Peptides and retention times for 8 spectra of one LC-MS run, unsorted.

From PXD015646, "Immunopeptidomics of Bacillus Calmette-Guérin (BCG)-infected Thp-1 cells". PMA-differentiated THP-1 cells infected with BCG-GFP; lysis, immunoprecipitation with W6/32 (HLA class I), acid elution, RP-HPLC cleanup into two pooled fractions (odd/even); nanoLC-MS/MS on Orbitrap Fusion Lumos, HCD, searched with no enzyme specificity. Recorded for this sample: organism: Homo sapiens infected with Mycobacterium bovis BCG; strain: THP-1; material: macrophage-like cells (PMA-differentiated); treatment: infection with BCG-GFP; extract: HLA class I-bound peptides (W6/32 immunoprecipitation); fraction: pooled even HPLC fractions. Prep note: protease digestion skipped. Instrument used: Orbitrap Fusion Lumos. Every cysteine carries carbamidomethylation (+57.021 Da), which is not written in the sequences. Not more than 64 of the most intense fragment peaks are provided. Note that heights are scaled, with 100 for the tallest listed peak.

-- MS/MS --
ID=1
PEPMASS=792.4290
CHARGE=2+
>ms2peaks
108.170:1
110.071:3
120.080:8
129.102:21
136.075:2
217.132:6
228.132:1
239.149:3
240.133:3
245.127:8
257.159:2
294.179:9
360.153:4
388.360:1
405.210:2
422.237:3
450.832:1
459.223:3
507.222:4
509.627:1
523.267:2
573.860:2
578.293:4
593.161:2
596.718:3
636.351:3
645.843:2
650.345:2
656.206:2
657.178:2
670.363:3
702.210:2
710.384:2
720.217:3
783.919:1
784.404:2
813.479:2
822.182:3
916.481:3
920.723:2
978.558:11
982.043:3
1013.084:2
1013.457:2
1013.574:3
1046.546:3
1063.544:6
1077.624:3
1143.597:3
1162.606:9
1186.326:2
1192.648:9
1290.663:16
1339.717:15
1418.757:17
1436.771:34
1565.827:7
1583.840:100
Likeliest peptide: FPFDVTKVEVQKF (99%)
Fragment annotation: imm. F at 120.080 | a2 at 217.132 | internal VQ at 228.132 | b2 at 245.127 | internal QK at 257.159 | y2 at 294.179 | internal PFD at 360.153 | y3-17 at 405.210 | y3 at 422.237 | internal PFDV at 459.223 | b4 at 507.222 | b9-18(2+) at 523.267 | b11(2+) at 645.843 | y5 at 650.345 | y11(2+) at 670.363 | b8-18 at 916.481 | y8 at 978.558 | b9 at 1063.544 | y9 at 1077.624 | b10 at 1162.606 | y10 at 1192.648 | b11 at 1290.663 | y11 at 1339.717 | b12 at 1418.757 | y12 at 1436.771 | parent at 1583.840
tR = 74.0 min

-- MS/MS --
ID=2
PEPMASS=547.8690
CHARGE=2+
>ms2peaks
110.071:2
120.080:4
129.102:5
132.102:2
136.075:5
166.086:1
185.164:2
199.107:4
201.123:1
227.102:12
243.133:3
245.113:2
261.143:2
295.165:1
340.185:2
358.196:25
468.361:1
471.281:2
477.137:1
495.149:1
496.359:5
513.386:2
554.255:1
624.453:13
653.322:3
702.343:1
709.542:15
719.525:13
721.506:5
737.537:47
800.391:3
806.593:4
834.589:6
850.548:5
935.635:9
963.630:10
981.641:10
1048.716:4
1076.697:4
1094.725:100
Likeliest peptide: RLLIKLPEL (99%)
Fragment annotation: y1 at 132.102 | y2-18 at 243.133 | y2 at 261.143 | y3-18 at 340.185 | y3 at 358.196 | a4 at 468.361 | y4 at 471.281 | b4 at 496.359 | b5 at 624.453 | a6 at 709.542 | b6-18 at 719.525 | b6 at 737.537 | a7 at 806.593 | b7 at 834.589 | a8 at 935.635 | b8 at 963.630 | parent at 1094.725
tR = 67.4 min

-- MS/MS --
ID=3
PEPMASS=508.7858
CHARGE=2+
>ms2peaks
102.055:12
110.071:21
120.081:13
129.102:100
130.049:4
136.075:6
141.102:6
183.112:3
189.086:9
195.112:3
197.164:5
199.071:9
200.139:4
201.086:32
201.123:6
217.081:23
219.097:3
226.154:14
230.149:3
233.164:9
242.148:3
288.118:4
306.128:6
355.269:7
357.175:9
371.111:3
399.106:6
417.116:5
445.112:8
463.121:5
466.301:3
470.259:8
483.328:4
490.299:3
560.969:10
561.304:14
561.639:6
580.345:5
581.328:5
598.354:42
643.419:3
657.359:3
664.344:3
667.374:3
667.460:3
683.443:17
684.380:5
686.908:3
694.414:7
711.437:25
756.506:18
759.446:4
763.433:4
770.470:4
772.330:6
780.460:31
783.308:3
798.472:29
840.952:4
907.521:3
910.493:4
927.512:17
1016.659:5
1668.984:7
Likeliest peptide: KLLQDISEA (99%)
Fragment annotation: imm. E at 102.055 | y2-18 at 201.086 | y2 at 219.097 | b4-18(2+) at 233.164 | y3-18 at 288.118 | y3 at 306.128 | b3 at 355.269 | internal LQD at 357.175 | b4-17 at 466.301 | internal LLQD at 470.259 | b4 at 483.328 | b5-18 at 580.345 | b5-17 at 581.328 | b5 at 598.354 | a6 at 683.443 | b6-17 at 694.414 | b6 at 711.437 | a7 at 770.470 | b7-18 at 780.460 | b7 at 798.472 | b8-17 at 910.493 | b8 at 927.512
tR = 49.8 min

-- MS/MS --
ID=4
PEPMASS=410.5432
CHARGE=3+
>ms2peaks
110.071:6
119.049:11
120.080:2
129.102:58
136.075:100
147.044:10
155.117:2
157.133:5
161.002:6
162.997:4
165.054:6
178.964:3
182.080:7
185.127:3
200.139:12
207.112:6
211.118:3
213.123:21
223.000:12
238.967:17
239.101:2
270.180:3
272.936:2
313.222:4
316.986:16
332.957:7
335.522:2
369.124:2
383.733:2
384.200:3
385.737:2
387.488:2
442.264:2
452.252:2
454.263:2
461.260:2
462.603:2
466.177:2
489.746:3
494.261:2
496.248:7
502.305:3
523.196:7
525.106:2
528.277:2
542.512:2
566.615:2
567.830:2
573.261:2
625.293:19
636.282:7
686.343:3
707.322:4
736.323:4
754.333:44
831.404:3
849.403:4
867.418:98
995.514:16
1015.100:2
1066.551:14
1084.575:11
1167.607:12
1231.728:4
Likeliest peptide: YAKLEERTGY (99%)
Fragment annotation: imm. Y at 136.075 | y1 at 182.080 | internal AK at 200.139 | a2 at 207.112 | y2 at 239.101 | internal AKL at 313.222 | internal AKLE at 442.264 | y8-17(2+) at 489.746 | y4 at 496.248 | internal LEER at 528.277 | y5 at 625.293 | y6-18 at 736.323 | y6 at 754.333 | y7-18 at 849.403 | y7 at 867.418 | y8 at 995.514 | y9 at 1066.551
tR = 33.7 min

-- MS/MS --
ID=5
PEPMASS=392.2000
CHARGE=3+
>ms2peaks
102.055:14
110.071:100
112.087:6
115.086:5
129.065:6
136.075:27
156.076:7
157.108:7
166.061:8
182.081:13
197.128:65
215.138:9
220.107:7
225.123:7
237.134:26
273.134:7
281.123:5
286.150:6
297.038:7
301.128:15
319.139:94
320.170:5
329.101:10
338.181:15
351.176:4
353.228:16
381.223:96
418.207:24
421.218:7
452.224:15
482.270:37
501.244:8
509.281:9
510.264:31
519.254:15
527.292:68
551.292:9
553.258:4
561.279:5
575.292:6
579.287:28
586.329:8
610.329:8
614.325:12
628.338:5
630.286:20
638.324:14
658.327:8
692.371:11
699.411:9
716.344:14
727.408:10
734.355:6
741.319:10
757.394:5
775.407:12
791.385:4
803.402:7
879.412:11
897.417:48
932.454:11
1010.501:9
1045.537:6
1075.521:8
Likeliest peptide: ELREQTVHY (99%)
Fragment annotation: a1 at 102.055 | imm. H at 110.071 | imm. R-17 at 112.087 | imm. Y at 136.075 | y1 at 182.081 | a2 at 215.138 | b2-18 at 225.123 | internal VH at 237.134 | internal RE at 286.150 | y2-18 at 301.128 | y2 at 319.139 | internal TVH-18 at 320.170 | internal TVH at 338.181 | b3-18 at 381.223 | y3 at 418.207 | y4-18 at 501.244 | b4-18 at 510.264 | y4 at 519.254 | internal LREQ at 527.292 | y5-17 at 630.286 | b5-18 at 638.324 | y7 at 932.454 | y8 at 1045.537
tR = 33.6 min

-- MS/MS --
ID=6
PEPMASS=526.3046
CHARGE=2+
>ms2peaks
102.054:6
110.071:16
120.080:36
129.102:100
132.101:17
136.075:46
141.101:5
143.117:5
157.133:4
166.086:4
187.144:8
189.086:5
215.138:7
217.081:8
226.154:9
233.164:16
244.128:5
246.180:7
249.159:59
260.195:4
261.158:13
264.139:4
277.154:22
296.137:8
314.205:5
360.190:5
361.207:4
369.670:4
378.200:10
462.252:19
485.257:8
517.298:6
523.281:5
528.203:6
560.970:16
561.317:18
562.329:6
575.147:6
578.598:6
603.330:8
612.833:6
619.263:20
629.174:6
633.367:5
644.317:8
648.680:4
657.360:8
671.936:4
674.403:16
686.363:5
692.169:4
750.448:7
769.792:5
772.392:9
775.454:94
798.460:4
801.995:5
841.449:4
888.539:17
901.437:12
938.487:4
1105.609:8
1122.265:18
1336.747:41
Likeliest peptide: YLTLVTDKV (99%)
Fragment annotation: imm. Y at 136.075 | y2 at 246.180 | a2 at 249.159 | b2 at 277.154 | internal TLV at 314.205 | b3-18 at 360.190 | y3 at 361.207 | b3 at 378.200 | y4 at 462.252 | parent-18(2+) at 517.298 | y5 at 561.317 | y6 at 674.403 | y7 at 775.454 | y8 at 888.539
tR = 59.8 min

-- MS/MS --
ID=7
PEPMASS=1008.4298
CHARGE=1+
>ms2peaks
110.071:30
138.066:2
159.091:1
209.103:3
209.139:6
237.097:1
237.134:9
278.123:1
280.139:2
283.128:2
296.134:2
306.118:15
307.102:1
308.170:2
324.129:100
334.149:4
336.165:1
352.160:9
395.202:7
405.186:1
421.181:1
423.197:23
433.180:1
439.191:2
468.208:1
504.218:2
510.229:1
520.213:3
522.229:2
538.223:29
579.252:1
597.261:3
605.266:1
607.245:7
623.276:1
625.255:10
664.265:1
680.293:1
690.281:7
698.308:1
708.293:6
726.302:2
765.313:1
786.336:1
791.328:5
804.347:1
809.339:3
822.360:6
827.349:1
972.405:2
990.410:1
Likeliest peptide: DAHVDSTTY (99%)
Fragment annotation: imm. H at 110.071 | internal AH at 209.103 | internal HV-28 at 209.139 | internal HV at 237.134 | y2 at 283.128 | a3 at 296.134 | internal AHV at 308.170 | b3 at 324.129 | internal HVD at 352.160 | a4 at 395.202 | b4-18 at 405.186 | b4 at 423.197 | internal HVDS at 439.191 | a5 at 510.229 | b5-18 at 520.213 | b5 at 538.223 | a6 at 597.261 | b6-18 at 607.245 | b6 at 625.255 | a7 at 698.308 | b7-18 at 708.293 | b7 at 726.302 | y7-18 at 804.347 | b8-18 at 809.339 | y7 at 822.360 | b8 at 827.349 | parent-18 at 990.410
tR = 35.0 min

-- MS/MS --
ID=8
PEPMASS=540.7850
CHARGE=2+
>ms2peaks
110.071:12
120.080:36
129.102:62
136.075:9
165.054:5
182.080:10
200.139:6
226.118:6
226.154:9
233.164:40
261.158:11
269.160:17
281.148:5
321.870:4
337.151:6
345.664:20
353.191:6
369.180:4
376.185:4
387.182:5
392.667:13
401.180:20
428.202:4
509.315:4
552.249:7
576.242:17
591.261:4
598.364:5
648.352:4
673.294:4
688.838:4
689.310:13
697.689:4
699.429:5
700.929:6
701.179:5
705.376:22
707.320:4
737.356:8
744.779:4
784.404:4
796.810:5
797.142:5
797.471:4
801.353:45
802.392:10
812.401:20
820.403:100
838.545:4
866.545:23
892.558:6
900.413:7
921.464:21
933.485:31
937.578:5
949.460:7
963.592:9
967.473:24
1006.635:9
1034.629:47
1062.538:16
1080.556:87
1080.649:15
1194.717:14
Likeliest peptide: FLDGGKGHHL (99%)
Fragment annotation: imm. H at 110.071 | imm. F at 120.080 | a2 at 233.164 | b2 at 261.158 | y2 at 269.160 | y7(2+) at 353.191 | b3 at 376.185 | y6 at 648.352 | y7 at 705.376 | a8 at 784.404 | y8-18 at 802.392 | b8 at 812.401 | y8 at 820.403 | a9 at 921.464 | y9 at 933.485 | b9 at 949.460 | parent at 1080.556
tR = 30.7 min